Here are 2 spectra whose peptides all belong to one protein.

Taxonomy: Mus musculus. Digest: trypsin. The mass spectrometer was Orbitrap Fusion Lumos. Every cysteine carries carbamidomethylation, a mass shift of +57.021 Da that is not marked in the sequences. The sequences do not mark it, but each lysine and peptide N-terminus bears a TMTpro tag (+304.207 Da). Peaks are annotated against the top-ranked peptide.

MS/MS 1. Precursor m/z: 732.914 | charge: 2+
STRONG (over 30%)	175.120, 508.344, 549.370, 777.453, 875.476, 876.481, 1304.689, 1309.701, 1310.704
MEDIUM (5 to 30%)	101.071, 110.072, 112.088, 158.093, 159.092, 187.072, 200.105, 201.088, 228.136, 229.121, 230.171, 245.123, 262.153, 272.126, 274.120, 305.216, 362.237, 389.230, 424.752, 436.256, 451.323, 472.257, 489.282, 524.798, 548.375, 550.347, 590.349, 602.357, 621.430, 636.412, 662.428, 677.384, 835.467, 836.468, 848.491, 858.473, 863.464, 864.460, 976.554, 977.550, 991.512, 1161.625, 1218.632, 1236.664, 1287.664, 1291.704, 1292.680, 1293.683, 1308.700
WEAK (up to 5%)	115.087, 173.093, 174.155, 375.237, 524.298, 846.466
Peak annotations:
y1 +R: 175.120
y2 +S: 262.153
y3 +L: 375.237
y4 +N: 489.282
y5 +I: 602.357
y7 +SW: 875.476
b1 +G: 362.237
b3 +ID: 590.349
b4 +S: 677.384
b5 +W: 863.464
b6 +I: 976.554
y1-NH3: 158.093
y2-NH3: 245.123
y4-NH3: 472.257
a5: 835.467
imm(R-NH3): 112.088
imm(W): 159.092
whole tag: 305.216
b5 isotope: 864.460
Best candidate: GIDSWINLSR
Estimated confidence: very strong
Apparently also in the isolation window: MLIDAQAEAAEQLGK, 3+, precursor 732.75. Ions: y1 451.323, y2 508.344, y3 621.430, b3 662.428, b4 777.453, b5 848.491

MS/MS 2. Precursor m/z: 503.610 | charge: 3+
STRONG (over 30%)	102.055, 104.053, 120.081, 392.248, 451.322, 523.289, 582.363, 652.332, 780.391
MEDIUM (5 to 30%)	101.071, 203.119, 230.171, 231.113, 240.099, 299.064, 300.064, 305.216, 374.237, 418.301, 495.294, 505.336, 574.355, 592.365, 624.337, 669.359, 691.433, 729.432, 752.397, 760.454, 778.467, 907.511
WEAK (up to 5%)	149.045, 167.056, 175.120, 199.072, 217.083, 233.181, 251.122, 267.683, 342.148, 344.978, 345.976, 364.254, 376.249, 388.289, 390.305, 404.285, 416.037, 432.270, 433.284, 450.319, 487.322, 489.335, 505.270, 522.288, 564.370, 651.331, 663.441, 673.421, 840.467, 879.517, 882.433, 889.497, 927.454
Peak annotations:
y1 +K: 451.322
y2 +M: 582.363
y3 +F: 729.432
b1 +S: 392.248
b2 +M: 523.289
b3 +E: 652.332
b4 +Q: 780.391
b5 +F: 927.454
y4-NH3: 840.467
a1: 364.254
a2: 495.294
a3: 624.337
a4: 752.397
imm(Q): 101.071
imm(E): 102.055
imm(M): 104.053
imm(F): 120.081
whole tag: 305.216
Best candidate: SMEQFMK
Estimated confidence: very strong

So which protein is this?
RasGAP-activating-like protein 1 (Rasal1, Q9Z268).

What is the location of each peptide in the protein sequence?
GIDSWINLSR (100-109), SMEQFMK (349-355).

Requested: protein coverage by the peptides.
In residues: 17 of 799, or 2%.